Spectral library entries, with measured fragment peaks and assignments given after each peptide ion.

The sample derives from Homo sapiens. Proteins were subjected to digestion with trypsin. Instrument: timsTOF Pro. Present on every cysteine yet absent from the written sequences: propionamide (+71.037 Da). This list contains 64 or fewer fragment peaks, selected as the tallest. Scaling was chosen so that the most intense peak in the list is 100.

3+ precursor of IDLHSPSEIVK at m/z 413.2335
(246.179,11) [y2]
(261.144,11)
(276.121,12)
(282.093,11)
(288.206,15)
(310.528,12)
(314.138,42)
(320.732,16)
(324.139,11)
(324.657,20)
(325.635,14)
(330.167,26) [SEI internal]
(336.700,22) [y6^2]
(338.181,38) [LHS internal]
(339.204,12)
(348.168,25)
(359.265,32) [y3]
(366.178,66) [DLH internal]
(369.180,12)
(399.224,11)
(400.170,11)
(401.169,24) [SPSE internal]
(402.242,18)
(405.222,13)
(439.749,32)
(445.234,12)
(448.746,66) [y8^2]
(451.271,12)
(453.209,52) [DLHS internal]
(479.269,14)
(486.257,15)
(488.312,15) [y4]
(498.291,14)
(513.274,18)
(513.287,34)
(513.315,17)
(522.276,17)
(526.287,14) [PSEIV internal]
(530.302,23)
(538.229,45)
(544.305,12)
(554.801,12)
(563.307,11)
(563.808,12)
(566.294,26) [b5]
(575.335,15) [y5]
(605.305,12)
(613.317,13)
(614.324,13)
(619.286,23)
(633.298,25)
(651.310,34)
(654.295,12)
(672.393,100) [y6]
(730.348,16)
(731.294,13)
(732.362,22) [b7-H2O]
(748.324,47)
(759.423,76) [y7]
(761.444,13)
(766.341,87)
(861.412,34) [b8-H2O]
(879.419,29) [b8]
(896.482,23) [y8]
Estimated confidence: 0.99

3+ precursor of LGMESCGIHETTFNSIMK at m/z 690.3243
(227.163,5)
(278.153,7) [y2]
(302.156,5) [b3]
(372.225,15)
(391.234,9) [y3]
(403.205,10)
(433.197,5)
(446.753,5)
(541.263,6)
(560.802,6)
(589.307,6)
(604.295,10) [y10^2]
(604.793,15)
(606.322,17)
(606.346,5)
(611.260,5)
(614.647,5)
(628.298,6)
(633.620,24) [y16^3]
(634.290,9)
(652.331,5) [y11-NH3^2]
(655.984,5)
(667.327,7)
(675.338,4)
(675.845,7)
(679.356,5)
(680.283,6)
(684.321,7) [parent-H2O^3]
(684.358,5)
(685.976,5)
(698.285,5)
(719.392,6)
(739.379,9) [y6]
(740.380,11)
(775.400,7)
(776.372,22) [y13^2]
(777.366,5)
(779.368,7)
(801.339,5)
(810.877,7) [y14-H2O^2]
(819.886,54) [y14^2]
(820.388,60) [y14^2 iso1]
(835.403,8)
(840.430,8) [y7]
(866.897,5)
(875.405,11) [y15-H2O^2]
(875.906,16) [y15-NH3^2]
(884.408,68) [y15^2]
(886.349,7)
(921.455,8)
(921.951,14)
(921.978,5)
(941.477,22) [y8]
(943.487,5)
(943.931,6)
(948.477,9)
(949.929,43) [y16^2]
(969.424,13) [y17-H2O^2]
(978.439,100) [y17^2]
(978.494,5)
(980.427,8)
(1056.501,7)
(1070.518,20) [y9]
(1207.577,18) [y10]
Estimated confidence: 0.99

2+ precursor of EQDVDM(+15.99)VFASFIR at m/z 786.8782
(244.169,15)
(355.127,37) [b3-H2O]
(416.263,20)
(435.273,19) [y3]
(461.133,19)
(472.201,13) [b4]
(479.151,12)
(479.229,14)
(483.260,26)
(499.253,14)
(502.163,22)
(522.303,25) [y4]
(544.320,51)
(556.776,13)
(557.276,18)
(560.283,13)
(573.199,45)
(580.264,17)
(593.343,50) [y5]
(602.353,12)
(607.310,21)
(608.309,23)
(647.209,16)
(657.408,16)
(665.227,17)
(678.349,60)
(686.289,19)
(704.365,16)
(706.317,21)
(714.377,47)
(729.323,47)
(740.410,68) [y6]
(744.440,29)
(745.377,16)
(746.278,13)
(746.372,27)
(754.360,15)
(771.401,100)
(776.393,22)
(791.432,67)
(817.433,18)
(828.392,58)
(831.472,23)
(839.477,29) [y7]
(870.468,50)
(888.489,39)
(889.484,60)
(922.515,14) [y8-CH4SO]
(927.468,20)
(947.520,62)
(975.520,76)
(986.517,18) [y8]
(1000.565,18)
(1001.505,16)
(1045.568,12)
(1075.557,30)
(1094.521,13)
(1094.578,13)
(1101.540,56) [y9]
(1103.573,54)
(1104.591,28)
(1113.545,22)
(1115.600,17)
(1115.624,13)
Estimated confidence: 0.99